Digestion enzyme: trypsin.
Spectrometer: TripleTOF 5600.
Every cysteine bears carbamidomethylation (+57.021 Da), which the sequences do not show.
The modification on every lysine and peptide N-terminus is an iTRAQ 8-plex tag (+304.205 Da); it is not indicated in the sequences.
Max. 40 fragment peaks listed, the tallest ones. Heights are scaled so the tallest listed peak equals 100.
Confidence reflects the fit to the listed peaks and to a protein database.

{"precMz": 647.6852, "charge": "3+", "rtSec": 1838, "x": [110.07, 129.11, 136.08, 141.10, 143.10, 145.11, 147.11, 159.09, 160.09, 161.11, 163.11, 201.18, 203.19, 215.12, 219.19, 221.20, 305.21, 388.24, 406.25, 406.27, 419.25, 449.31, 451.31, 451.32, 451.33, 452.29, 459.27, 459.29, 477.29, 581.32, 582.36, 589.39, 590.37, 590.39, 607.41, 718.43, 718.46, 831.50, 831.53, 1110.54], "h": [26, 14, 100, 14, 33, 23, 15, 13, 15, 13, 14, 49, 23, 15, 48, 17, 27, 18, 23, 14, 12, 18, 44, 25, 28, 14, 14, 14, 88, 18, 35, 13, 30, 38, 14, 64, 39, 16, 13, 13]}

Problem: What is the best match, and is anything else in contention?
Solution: TAIQIYSDYMK
Confidence: confident

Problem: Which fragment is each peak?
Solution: y_1 = 451.32, y_2 = 582.36, y_6 = 1110.54, b_1 = 406.25, b_2 = 477.29, b_3 = 590.37, b_4 = 718.43, b_5 = 831.53, b_2-H2O = 459.29, a_2 = 449.31, imm. Y = 136.08, cleaved tag = 305.21

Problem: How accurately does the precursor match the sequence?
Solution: Since the calculated m/z is 647.6919, the error works out to -10.3 ppm.

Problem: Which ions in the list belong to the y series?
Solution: y1, y2 and y6.